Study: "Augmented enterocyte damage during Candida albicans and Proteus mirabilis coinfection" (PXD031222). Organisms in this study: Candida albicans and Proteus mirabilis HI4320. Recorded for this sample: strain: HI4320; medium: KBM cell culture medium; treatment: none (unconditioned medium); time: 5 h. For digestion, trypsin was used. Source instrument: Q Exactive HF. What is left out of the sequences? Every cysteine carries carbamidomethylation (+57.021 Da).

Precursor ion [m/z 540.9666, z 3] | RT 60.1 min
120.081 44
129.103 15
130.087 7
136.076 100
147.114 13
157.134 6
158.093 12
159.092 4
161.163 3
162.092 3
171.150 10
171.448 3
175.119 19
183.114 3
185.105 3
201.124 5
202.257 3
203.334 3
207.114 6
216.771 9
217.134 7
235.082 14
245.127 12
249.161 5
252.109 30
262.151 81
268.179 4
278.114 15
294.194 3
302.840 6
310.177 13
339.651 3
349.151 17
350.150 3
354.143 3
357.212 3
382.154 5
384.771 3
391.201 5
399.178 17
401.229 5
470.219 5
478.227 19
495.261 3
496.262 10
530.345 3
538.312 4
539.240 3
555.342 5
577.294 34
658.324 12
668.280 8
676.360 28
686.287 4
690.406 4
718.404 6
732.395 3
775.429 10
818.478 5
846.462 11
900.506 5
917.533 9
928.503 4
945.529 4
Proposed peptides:
#1 [Delta:H(2)C(2)]-KRPFYQVVVTDSR: 25%
#2 something unlisted: 75%
Neutral mass: 1619.878 Da
Peak assignments:
y1 175.119
y2 262.151
y4 478.227
y5 577.294
y6 676.360
y7 775.429
b4 555.342
b5 718.404
b6 846.462
b7 945.529
y1-NH3 158.093
y2-NH3 245.127
b2-NH3 294.194
b4-NH3 538.312
b7-NH3 928.503
a5 690.406
a7 917.533
internal VT-H2O 183.114
internal VT 201.124
internal RPF 401.229
F immonium 120.081
Y immonium 136.076